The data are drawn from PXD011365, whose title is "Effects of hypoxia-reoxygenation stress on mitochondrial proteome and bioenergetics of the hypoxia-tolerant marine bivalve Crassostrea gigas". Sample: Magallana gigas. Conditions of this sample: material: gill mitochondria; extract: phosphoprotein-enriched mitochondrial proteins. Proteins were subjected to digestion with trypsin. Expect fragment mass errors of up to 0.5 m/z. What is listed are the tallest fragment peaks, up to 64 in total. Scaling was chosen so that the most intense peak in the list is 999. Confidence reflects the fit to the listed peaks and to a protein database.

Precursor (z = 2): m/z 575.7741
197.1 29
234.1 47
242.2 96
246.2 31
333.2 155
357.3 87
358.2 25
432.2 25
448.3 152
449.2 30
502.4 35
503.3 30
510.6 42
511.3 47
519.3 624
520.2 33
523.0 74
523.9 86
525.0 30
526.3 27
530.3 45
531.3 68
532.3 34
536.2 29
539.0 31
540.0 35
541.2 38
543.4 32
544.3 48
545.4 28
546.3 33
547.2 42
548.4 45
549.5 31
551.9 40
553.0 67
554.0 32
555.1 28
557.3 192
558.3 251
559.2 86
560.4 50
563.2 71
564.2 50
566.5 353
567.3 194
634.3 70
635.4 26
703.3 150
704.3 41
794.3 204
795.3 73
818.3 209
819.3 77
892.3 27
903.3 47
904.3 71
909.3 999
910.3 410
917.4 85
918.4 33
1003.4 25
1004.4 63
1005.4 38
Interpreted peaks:
| m/z | ion |
|---|---|
| 234.1 | y2 |
| 242.2 | b2 |
| 333.2 | y3 |
| 357.3 | b3 |
| 358.2 | b3 M+1 |
| 448.3 | y4 |
| 449.2 | y4 M+1 |
| 519.3 | y9++ |
| 546.3 | y5-NH3 |
| 563.2 | y5 |
| 566.5 | precursor-H2O++ |
| 634.3 | y6 |
| 635.4 | y6 M+1 |
| 703.3 | b6 |
| 704.3 | b6 M+1 |
| 794.3 | y7 |
| 795.3 | y7 M+1 |
| 818.3 | b7 |
| 819.3 | b7 M+1 |
| 909.3 | y8 |
| 910.3 | y8 M+1 |
| 917.4 | b8 |
| 918.4 | b8 M+1 |
| 1004.4 | b9 |
| 1005.4 | b9 M+1 |
Candidate sequences:
1. IKDC(+57.02)ADDVSK | 0.99
PTMs: carbamidomethylation on C4
Elemental formula: C46H79N13O19S
Calculated monoisotopic mass: 1149.5336 Da
Share of listed intensity explained: 66%
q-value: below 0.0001
Protein: Crumbs-like protein 2 (CGI_10011254, K1RXM6)
Protein positions: 348-357
Taxon: Magallana gigas
Precursor neutral mass: 1149.534 Da
Order not shown by the fragments: none